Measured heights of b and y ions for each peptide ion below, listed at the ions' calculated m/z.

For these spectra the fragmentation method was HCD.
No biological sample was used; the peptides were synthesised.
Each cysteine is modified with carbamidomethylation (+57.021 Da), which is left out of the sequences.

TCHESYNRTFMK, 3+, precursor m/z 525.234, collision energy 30
* 147.113: 230 = y1
* 262.086: 190 = b2
* 278.153: 60 = y2
* 399.145: 70 = b3
* 425.222: 20 = y3
* 523.758: 110 = y8++
* 526.269: 20 = y4
* 528.187: 20 = b4
* 575.241: 140 = b9++
* 588.279: 240 = y9++
* 648.775: 240 = b10++
* 656.809: 999 = y10++
* 714.295: 90 = b11++
* 736.824: 130 = y11++
* 959.477: 10 = y7
* 1046.509: 110 = y8
* 1175.551: 50 = y9

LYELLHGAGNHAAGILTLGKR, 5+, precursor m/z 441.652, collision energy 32
* 152.111: 20 = y2++
* 175.119: 370 = y1
* 180.621: 40 = y3++
* 237.163: 130 = y4++
* 277.155: 110 = b2
* 287.687: 110 = y5++
* 303.214: 60 = y2
* 344.229: 100 = y6++
* 360.235: 999 = y3
* 379.568: 30 = y11+++
* 400.771: 20 = y7++
* 402.540: 20 = b11+++
* 406.197: 160 = b3
* 429.282: 70 = y8++
* 464.801: 130 = y9++
* 468.905: 30 = b14+++
* 473.319: 749 = y4
* 479.276: 60 = y15+++
* 500.319: 70 = y10++
* 519.281: 130 = b4
* 524.962: 190 = y16+++
* 562.657: 50 = y17+++
* 574.367: 919 = y5
* 600.352: 80 = y18+++
* 603.307: 40 = b11++
* 638.825: 40 = b12++
* 643.366: 20 = y19+++
* 654.381: 20 = y13++
* 674.344: 30 = b13++
* 687.451: 350 = y6
* 702.855: 270 = b14++
* 718.410: 150 = y15++
* 759.397: 50 = b15++
* 786.940: 50 = y16++
* 800.535: 40 = y7
* 857.557: 160 = y8
* 928.594: 200 = y9
* 999.631: 50 = y10

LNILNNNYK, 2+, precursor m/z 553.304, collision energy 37
* 147.113: 60 = y1
* 228.134: 999 = b2
* 310.176: 110 = y2
* 341.218: 100 = b3
* 424.219: 120 = y3
* 538.262: 120 = y4
* 652.305: 280 = y5
* 765.389: 280 = y6
* 878.473: 100 = y7
* 992.516: 40 = y8

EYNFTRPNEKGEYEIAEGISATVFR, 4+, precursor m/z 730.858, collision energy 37
* 175.119: 150 = y1
* 293.113: 190 = b2
* 322.187: 120 = y2
* 406.190: 30 = b6++
* 407.156: 60 = b3
* 421.256: 120 = y3
* 522.303: 360 = y4
* 554.225: 20 = b4
* 593.341: 360 = y5
* 668.818: 20 = b11++
* 680.373: 999 = y6
* 733.339: 60 = b12++
* 793.457: 60 = y7
* 811.373: 150 = b6
* 814.871: 30 = b13++
* 821.410: 10 = y15++
* 850.478: 300 = y8
* 879.392: 80 = b14++
* 935.934: 30 = b15++
* 979.521: 120 = y9
* 1022.469: 30 = b8
* 1050.558: 50 = y10
* 1064.484: 30 = b18++
* 1151.512: 90 = b9
* 1279.607: 30 = b10
* 1336.628: 20 = b11
* 1465.671: 40 = b12

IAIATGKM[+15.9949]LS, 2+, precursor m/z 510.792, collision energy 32
* 106.050: 80 = y1
* 185.128: 999 = b2
* 219.134: 50 = y2
* 298.213: 230 = b3
* 326.670: 20 = y6++
* 366.169: 90 = y3
* 369.250: 70 = b4
* 401.728: 20 = b8++
* 418.731: 20 = y8++
* 470.297: 20 = b5
* 494.264: 90 = y4
* 527.319: 20 = b6
* 551.286: 260 = y5
* 652.333: 569 = y6
* 655.414: 80 = b7
* 723.371: 639 = y7
* 802.449: 160 = b8
* 836.455: 290 = y8
* 907.492: 140 = y9

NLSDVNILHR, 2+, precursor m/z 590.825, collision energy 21
* 175.119: 194 = y1
* 228.134: 833 = b2
* 312.178: 264 = y2
* 315.166: 111 = b3
* 376.232: 14 = y6++
* 425.262: 250 = y3
* 430.193: 153 = b4
* 433.746: 28 = y7++
* 477.262: 652 = y8++
* 529.262: 97 = b5
* 533.804: 264 = y9++
* 538.346: 83 = y4
* 643.305: 42 = b6
* 652.389: 305 = y5
* 751.457: 180 = y6
* 756.389: 97 = b7
* 866.484: 236 = y7
* 869.473: 55 = b8
* 953.516: 999 = y8
* 1006.532: 97 = b9

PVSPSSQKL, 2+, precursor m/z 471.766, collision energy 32
* 132.102: 110 = y1
* 197.128: 609 = b2
* 260.197: 220 = y2
* 284.160: 400 = b3
* 330.190: 70 = y6++
* 373.706: 30 = y7++
* 388.255: 50 = y3
* 406.219: 50 = b8++
* 468.245: 30 = b5
* 475.287: 110 = y4
* 555.277: 30 = b6
* 562.320: 100 = y5
* 659.372: 539 = y6
* 683.336: 60 = b7
* 746.404: 999 = y7
* 811.431: 40 = b8
* 845.473: 230 = y8